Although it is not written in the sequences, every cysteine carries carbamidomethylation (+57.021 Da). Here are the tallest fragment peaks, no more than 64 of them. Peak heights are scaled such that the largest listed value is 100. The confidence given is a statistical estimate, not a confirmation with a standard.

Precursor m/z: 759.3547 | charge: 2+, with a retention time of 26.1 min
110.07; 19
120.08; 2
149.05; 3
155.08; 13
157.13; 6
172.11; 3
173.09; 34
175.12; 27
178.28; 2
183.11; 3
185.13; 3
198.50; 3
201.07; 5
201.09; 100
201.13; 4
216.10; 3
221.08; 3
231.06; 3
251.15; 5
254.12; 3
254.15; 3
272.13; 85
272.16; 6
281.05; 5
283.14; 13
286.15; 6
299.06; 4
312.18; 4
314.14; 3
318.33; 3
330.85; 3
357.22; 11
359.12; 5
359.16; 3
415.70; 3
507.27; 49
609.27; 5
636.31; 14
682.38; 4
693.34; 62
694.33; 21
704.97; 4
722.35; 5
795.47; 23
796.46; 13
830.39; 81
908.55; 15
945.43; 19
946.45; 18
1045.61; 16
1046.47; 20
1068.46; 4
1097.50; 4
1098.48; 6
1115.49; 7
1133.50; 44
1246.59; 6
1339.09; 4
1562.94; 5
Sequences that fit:
* AEALSTDHGEGFQR [0.99]
PTMs: none
Calculated mass: 1516.6906 Da
Precursor error: +2.8 ppm
Matched intensity: 71%
Source protein: Sialidase-3 (NEU3, Q9UQ49)
Observed mass: 1516.695 Da
Fragment assignments: 110.07: Imm-H, 120.08: Imm-F, 157.13: int AL-CO, 173.09: a(2), 175.12: y(1), 183.11: int LS-H2O, 185.13: int AL, 201.09: b(2), 201.13: int LS, 254.12: b(3)-H2O, 272.13: b(3), 286.15: y(2)-NH3, 415.70: y(7)²⁺, 507.27: y(4), 636.31: y(5), 693.34: y(6), 830.39: y(7), 945.43: y(8), 1046.47: y(9), 1068.46: b(11), 1115.49: y(10)-H2O, 1133.50: y(10), 1246.59: y(11)

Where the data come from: Sample from Homo sapiens. Digestion protease: trypsin. Fragment ions were generated by HCD.